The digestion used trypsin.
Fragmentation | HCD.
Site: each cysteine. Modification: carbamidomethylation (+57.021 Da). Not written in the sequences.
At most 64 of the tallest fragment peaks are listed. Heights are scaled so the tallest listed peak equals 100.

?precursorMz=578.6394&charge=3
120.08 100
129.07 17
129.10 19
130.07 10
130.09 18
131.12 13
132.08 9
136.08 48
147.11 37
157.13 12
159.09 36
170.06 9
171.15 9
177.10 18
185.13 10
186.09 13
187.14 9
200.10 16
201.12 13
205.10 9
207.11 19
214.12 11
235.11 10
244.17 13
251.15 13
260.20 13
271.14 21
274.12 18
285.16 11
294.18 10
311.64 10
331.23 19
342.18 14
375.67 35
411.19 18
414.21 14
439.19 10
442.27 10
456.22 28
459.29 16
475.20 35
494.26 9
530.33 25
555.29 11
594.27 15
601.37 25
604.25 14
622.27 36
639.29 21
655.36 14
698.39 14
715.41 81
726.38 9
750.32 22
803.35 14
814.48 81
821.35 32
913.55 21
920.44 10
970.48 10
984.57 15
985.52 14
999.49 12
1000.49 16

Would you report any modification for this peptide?
No, none.

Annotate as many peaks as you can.
imm. F at 120.08, y1-18 at 129.10, y1-17 at 130.09, y1 at 147.11, internal AI-28 at 157.13, internal GF-28 at 177.10, internal AI at 185.13, internal NA at 186.09, internal QA at 200.10, internal GF at 205.10, internal VN at 214.12, y2 at 260.20, internal AAQ at 271.14, b2 at 274.12, internal VNA at 285.16, y3 at 331.23, internal AAQA at 342.18, y4-17 at 442.27, y4 at 459.29, b5 at 475.20, y5 at 530.33, a6 at 594.27, y6 at 601.37, b6-18 at 604.25, b6 at 622.27, y7-17 at 698.39, y7 at 715.41, b7 at 750.32, b8-18 at 803.35, y8 at 814.48, b8 at 821.35, y9 at 913.55

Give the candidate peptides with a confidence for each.
1. LCGSGFQAVVNAAQAIK - 99%

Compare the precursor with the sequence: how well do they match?
Against the calculated m/z of 578.6383, the error is +1.9 ppm.

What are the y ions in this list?
y1, y2, y3, y4, y5, y6, y7, y8 and y9.

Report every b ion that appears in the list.
b2, b5, b6, b7 and b8.